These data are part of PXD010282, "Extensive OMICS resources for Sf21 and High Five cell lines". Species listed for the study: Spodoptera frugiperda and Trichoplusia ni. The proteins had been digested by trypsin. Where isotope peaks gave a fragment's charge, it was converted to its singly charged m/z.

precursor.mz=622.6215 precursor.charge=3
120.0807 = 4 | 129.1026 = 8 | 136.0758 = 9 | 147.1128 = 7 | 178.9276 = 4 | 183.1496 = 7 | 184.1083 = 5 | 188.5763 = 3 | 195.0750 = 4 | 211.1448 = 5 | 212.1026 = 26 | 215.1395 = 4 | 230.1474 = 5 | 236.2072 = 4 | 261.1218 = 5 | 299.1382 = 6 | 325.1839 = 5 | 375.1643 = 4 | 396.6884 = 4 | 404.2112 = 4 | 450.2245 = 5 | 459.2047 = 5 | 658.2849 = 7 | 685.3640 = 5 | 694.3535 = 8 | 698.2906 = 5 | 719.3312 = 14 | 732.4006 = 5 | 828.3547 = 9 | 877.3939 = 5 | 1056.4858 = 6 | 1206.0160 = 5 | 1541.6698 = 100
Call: LPNPEQMAEHWEQEK (prob. 99%)
Modifications: none; Precursor error: +0.7 ppm; Matched intensity: 67%; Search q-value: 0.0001; Order taken from the database: L1-P2, P4-E5, Q6-M7, A8-H10, W11-E12, Q13-E14
Fragment matches: 1541.6698 is y(12), 212.1026 is int PN, 719.3312 is y(5), 828.3547 is y(13)²⁺, 129.1026 is y(1)-H2O, 147.1128 is y(1), 658.2849 is y(10)²⁺, 183.1496 is a(2), 1056.4858 is y(8), 184.1083 is int PN-CO, 325.1839 is b(3), 211.1448 is b(2), 404.2112 is y(3)